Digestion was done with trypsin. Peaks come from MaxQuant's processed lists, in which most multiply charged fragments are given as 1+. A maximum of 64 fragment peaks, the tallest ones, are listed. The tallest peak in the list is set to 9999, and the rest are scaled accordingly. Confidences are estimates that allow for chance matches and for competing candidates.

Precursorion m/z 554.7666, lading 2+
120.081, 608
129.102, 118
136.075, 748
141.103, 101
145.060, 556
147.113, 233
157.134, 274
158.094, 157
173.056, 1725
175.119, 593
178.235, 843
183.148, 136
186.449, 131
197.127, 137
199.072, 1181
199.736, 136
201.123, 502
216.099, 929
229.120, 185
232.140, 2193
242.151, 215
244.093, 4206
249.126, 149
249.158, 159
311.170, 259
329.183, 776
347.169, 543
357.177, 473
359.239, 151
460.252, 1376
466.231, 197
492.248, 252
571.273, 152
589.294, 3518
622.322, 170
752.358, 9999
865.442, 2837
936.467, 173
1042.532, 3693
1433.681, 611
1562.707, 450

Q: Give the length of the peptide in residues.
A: A total of 10 residues.

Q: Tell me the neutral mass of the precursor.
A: Neutral mass = 2 × (m/z − 1.00728) = 1107.519 Da.

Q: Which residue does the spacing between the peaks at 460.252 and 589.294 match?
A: Gap of 129.042 observed, consistent with residue mass 129.043 for glutamate (E).

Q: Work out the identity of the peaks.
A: 136.075 imm Y, 145.060 a2, 158.094 y1-NH3, 173.056 b2, 175.119 y1, 201.123 int. LD-CO, 216.099 a3, 229.120 int. LD, 232.140 y2, 242.151 int. GAL, 244.093 b3, 329.183 a4, 347.169 y3, 357.177 b4, 460.252 y4, 589.294 y5, 752.358 y6, 865.442 y7

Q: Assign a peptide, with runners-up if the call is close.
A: DGALYELDGR
Estimated confidence: almost certain, 99%